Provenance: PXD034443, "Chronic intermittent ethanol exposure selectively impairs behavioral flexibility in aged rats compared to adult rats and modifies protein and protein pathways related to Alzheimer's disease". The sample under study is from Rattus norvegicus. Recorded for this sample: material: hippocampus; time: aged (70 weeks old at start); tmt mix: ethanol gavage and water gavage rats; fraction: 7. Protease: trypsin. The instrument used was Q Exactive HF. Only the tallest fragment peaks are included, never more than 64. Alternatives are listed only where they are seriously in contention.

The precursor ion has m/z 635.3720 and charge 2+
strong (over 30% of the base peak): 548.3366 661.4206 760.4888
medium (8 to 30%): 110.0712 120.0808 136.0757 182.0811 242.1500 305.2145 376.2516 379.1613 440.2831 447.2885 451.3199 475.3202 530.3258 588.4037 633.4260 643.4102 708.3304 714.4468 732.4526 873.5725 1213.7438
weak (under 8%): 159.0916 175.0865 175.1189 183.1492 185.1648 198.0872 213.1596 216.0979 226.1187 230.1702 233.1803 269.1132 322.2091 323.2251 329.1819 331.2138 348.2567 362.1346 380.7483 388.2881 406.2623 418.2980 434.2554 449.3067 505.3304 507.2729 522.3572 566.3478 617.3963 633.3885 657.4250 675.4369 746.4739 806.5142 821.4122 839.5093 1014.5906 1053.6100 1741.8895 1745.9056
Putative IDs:
- [+304.2071]-AATIVLQSY (very high, 99%)
Chemical formula: C52[13C]7H97N11[15N]2O17
Explained intensity: 59%
Organism: Rattus norvegicus
Observed mass: 1268.729 Da
Cleavage: one end was not made by the enzyme
Residues the ladder does not order: none
Marked peaks: 136.08 (imm(Y)), 182.08 (y1), 185.16 (internal-IV-CO), 198.09 (internal-QS-H2O), 213.16 (internal-IV), 216.10 (internal-QS), 242.15 (internal-LQ), 269.11 (y2), 305.21 (tag ion), 329.18 (internal-LQS), 348.26 (a1), 376.25 (b1), 379.16 (y3-H2O), 447.29 (b2), 530.33 (b3-H2O), 548.34 (b3), 633.43 (a4), 643.41 (b4-H2O), 661.42 (b4), 760.49 (b5), 873.57 (b6)